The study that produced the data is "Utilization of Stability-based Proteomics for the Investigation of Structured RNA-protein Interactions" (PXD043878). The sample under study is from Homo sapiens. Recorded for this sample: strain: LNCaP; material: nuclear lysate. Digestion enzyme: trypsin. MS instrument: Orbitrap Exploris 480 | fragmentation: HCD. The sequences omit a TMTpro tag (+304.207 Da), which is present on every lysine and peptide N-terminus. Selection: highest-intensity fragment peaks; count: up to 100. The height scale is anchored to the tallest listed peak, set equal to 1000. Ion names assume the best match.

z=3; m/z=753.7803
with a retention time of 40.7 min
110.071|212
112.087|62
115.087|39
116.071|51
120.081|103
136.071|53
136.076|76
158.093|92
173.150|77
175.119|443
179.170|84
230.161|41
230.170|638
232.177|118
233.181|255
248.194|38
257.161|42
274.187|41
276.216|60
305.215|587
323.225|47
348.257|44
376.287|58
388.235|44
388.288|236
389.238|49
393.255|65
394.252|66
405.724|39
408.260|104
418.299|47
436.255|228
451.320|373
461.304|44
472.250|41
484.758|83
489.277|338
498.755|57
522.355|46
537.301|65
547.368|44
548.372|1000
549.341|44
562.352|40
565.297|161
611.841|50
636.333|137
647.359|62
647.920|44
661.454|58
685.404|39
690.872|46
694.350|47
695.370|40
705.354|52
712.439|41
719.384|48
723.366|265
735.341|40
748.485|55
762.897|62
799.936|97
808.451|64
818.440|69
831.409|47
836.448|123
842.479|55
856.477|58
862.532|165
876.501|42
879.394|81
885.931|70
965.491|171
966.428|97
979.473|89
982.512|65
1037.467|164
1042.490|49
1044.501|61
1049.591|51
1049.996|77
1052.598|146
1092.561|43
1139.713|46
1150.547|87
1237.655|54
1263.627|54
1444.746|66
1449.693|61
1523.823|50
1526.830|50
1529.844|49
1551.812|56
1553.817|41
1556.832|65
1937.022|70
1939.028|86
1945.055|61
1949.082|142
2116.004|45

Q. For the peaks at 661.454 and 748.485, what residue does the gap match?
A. Gap 87.031: serine (S), residue mass 87.032.

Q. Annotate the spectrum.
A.
ion	m/z
y1 +K	451.320
y2 +P	548.372
y3 +L	661.454
y4 +S	748.485
y6 +GG	862.532
y7++ +K	647.920
y8++ +E	712.439
b1 +M	436.255
b2 +Q(deam)	565.297
b3 +A	636.333
b4 +S	723.366
b5 +I	836.448
b6 +E	965.491
b10++	799.936
b11++ +L	856.477
y5-H2O++	394.252
b4-H2O	705.354
b5-H2O	818.440
a1	408.260
a2	537.301
a4	695.370
a5	808.451
whole tag	305.215

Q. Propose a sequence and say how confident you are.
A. MQ(deam)ASIEKGGSLPK [high, 99%]

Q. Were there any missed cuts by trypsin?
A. Number missed: 1, directly after K7.

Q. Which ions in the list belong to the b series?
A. b1, b2, b3, b4, b5, b6, b10 and b11.

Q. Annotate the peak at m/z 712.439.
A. m/z 712.439 is identified as y8++, representing the last 8 residues (EKGGSLPK), charge 2+.

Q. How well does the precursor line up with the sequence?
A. With a calculated m/z of 753.7781, the error comes to +2.9 ppm.